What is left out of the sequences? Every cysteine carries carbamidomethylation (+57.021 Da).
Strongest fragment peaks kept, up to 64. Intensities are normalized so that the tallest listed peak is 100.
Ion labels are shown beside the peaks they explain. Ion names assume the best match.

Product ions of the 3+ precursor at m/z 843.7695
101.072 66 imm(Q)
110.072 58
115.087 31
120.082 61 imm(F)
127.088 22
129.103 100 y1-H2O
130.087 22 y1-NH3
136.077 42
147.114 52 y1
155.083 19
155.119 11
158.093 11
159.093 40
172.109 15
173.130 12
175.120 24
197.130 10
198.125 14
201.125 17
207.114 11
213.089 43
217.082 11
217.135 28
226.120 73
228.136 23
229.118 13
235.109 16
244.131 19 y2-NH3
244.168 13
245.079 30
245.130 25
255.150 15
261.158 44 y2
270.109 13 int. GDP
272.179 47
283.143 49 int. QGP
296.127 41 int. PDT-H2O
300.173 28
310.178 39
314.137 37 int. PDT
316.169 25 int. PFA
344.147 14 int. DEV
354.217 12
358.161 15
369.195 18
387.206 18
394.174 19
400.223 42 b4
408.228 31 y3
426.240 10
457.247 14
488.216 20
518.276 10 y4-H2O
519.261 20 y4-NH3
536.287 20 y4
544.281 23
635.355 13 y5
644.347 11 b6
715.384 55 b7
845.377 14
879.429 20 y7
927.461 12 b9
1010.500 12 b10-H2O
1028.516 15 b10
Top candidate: KVGDPFAPDTVQGPQIDEVQFNK (confident, 99%)
Share of listed intensity explained: 47%; Backbone bonds with an ion: 11 of 22; Precursor neutral mass: 2528.287 Da; Order not shown by the fragments: K1-D4, P5-F6, P8-D9, V11-I16, D17-E18

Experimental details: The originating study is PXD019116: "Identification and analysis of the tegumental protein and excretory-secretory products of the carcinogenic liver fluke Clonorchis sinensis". Organisms in this study: Rattus norvegicus and Clonorchis sinensis. The sample: time: adult stage. The enzyme used for digestion was trypsin. Acquisition was done on LTQ Orbitrap Elite.